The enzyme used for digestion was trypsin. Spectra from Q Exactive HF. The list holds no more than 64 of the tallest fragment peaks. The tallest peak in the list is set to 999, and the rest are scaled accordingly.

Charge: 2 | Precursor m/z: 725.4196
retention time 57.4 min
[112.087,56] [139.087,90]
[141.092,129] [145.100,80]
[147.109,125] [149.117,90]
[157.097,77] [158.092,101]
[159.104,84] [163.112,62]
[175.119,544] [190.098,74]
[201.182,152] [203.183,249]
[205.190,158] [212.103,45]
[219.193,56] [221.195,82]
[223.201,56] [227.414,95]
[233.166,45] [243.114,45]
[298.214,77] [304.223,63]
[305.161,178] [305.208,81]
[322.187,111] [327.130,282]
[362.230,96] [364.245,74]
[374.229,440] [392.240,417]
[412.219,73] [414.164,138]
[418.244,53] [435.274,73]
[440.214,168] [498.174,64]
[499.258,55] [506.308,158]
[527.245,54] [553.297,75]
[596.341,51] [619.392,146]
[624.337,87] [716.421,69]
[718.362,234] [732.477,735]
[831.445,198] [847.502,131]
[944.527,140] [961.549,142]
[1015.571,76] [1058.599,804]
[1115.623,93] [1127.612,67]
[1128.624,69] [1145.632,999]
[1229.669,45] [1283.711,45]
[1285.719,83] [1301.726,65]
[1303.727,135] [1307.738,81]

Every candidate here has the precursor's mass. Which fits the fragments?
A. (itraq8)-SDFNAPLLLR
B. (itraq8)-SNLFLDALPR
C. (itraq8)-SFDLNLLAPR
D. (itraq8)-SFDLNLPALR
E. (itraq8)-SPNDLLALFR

It is E, (itraq8)-SPNDLLALFR.

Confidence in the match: confident
Annotated peaks:
| m/z | ion |
|---|---|
| 112.087 | imm(R-NH3) |
| 158.092 | y1-NH3 |
| 175.119 | y1 |
| 212.103 | int. PN |
| 298.214 | int. LLA |
| 305.161 | y2-NH3 |
| 322.187 | y2 |
| 327.130 | int. PND |
| 364.245 | a1 |
| 392.240 | b1 |
| 418.244 | y3-NH3 |
| 435.274 | y3 |
| 440.214 | int. PNDL |
| 506.308 | y4 |
| 553.297 | int. PNDLL |
| 619.392 | y5 |
| 624.337 | int. PNDLLA |
| 716.421 | prec-H2O++ |
| 718.362 | b4 |
| 732.477 | y6 |
| 831.445 | b5 |
| 847.502 | y7 |
| 944.527 | b6 |
| 961.549 | y8 |
| 1015.571 | b7 |
| 1058.599 | y9 |